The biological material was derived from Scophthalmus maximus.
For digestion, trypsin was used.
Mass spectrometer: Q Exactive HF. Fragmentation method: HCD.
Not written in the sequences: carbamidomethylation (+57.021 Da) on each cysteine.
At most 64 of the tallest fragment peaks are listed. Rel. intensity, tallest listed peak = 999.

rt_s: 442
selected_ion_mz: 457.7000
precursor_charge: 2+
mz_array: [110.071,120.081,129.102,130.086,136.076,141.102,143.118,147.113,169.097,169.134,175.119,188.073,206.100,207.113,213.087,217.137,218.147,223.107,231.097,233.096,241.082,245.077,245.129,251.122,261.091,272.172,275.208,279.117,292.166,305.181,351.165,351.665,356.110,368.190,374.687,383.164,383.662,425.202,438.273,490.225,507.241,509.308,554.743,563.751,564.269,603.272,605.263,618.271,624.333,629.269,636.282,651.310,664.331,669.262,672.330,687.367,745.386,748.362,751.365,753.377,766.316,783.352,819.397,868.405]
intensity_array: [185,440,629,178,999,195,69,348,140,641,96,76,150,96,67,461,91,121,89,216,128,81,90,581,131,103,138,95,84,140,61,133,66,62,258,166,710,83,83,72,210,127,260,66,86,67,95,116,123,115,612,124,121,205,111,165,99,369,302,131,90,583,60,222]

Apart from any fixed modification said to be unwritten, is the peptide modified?
Negative.

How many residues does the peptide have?
8 residues long.

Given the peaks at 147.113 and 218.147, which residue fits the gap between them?
A difference of 71.034 is observed; it matches alanine (A), residue mass 71.037.

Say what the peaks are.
[(147.113, "y1"), (218.147, "y2"), (305.181, "y3"), (507.241, "y5"), (636.282, "y6"), (783.352, "y7"), (279.117, "b2"), (129.102, "y1-H2O"), (130.086, "y1-NH3"), (618.271, "y6-H2O"), (766.316, "y7-NH3"), (383.662, "y7-NH3²⁺"), (251.122, "a2"), (120.081, "imm. F")]

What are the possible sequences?
MFESDSAK
Conf.: confident, 99%

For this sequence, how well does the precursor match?
Calc. m/z 457.6998, error +0.3 ppm.

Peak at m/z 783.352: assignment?
Peak at m/z 783.352, assigned y7: the last 7 residues (FESDSAK), charge 1+.

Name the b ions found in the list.
b2.